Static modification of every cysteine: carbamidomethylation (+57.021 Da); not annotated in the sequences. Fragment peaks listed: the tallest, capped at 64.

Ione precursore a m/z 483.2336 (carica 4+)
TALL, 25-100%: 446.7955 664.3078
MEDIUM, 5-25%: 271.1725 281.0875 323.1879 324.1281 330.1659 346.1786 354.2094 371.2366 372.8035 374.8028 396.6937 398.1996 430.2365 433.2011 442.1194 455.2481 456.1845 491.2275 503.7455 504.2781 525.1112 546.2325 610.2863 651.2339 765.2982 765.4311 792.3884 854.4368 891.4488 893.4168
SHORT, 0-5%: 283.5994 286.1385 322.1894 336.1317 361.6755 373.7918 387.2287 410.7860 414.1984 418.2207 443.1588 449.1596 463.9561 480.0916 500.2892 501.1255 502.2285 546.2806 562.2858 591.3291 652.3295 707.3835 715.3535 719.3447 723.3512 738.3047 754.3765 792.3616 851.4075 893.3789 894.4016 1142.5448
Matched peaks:
271.1725 → y2-NH3
286.1385 → AVD internal
322.1894 → b3
324.1281 → AHD internal
330.1659 → DTL internal
371.2366 → y3-H2O
396.6937 → b7^2
503.7455 → b9^2
504.2781 → y4
664.3078 → y5
792.3884 → b7
891.4488 → b8
Leading candidate: IAHDHFAVDFICDTLR
Assignment confidence: 90%
Chemical formula: C86H128N24O25S | Calculated monoisotopic mass: 1928.9203 Da | Mass error: -7.8 ppm | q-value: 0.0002 | Protein match: Chemotaxis motA protein (motA, A0A0H3C5K4) | Position in protein: 118-133 | Species: Caulobacter vibrioides

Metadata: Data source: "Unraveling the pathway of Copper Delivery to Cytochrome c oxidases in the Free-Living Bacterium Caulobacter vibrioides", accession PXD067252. The origin of the sample is Caulobacter vibrioides NA1000. Conditions of this sample: strain: NA1000; material: whole cells. The protease used was trypsin. Acquired on timsTOF Pro.